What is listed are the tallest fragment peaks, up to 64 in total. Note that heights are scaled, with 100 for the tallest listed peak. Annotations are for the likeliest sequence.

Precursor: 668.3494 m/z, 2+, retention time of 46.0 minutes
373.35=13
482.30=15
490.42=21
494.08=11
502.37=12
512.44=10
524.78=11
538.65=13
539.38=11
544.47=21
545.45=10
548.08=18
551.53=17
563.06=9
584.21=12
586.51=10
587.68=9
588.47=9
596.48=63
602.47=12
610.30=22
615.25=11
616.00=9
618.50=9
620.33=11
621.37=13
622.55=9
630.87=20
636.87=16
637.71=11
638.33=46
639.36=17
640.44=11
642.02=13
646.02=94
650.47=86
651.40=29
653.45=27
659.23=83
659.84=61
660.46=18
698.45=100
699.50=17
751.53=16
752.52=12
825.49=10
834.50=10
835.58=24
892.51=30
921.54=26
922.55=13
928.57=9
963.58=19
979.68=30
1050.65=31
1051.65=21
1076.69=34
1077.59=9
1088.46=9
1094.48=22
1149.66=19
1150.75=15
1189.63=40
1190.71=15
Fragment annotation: 373.35 is y3 | 502.37 is y4 | 698.45 is y6 | 835.58 is y7 | 892.51 is y8 | 979.68 is y9 | 490.42 is y9^2 | 1094.48 is y10 | 548.08 is y10^2 | 596.48 is y11^2 | 638.33 is b6 | 834.50 is b8 | 963.58 is b9 | 1076.69 is b10 | 1189.63 is b11 | 620.33 is b6-H2O | 659.23 is prec-H2O^2 | 639.36 is b6 isotope | 699.50 is y6 isotope | 1077.59 is b10 isotope | 1190.71 is b11 isotope
What it could be: {"[Carbamidomethyl]-SPDSGHPVELIK": "75%"}

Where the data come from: Organism of origin: Bacillus subtilis subsp. subtilis str. 168. It compares small protein enrichment on small-pore solid phase material, alternative proteases to trypsin (Lys-C, Arg-C, chymotrypsin) and a proteogenomic search database, and applies the protocol to cells grown under 14 conditions. Experimental condition: strain: 168 trp+; material: cells; extract: trypsin digest; method: LTQ Orbitrap Elite, CID. For digestion, trypsin was used. Fragmentation | CID. Fragment masses are of low resolution, good to about 0.5 m/z.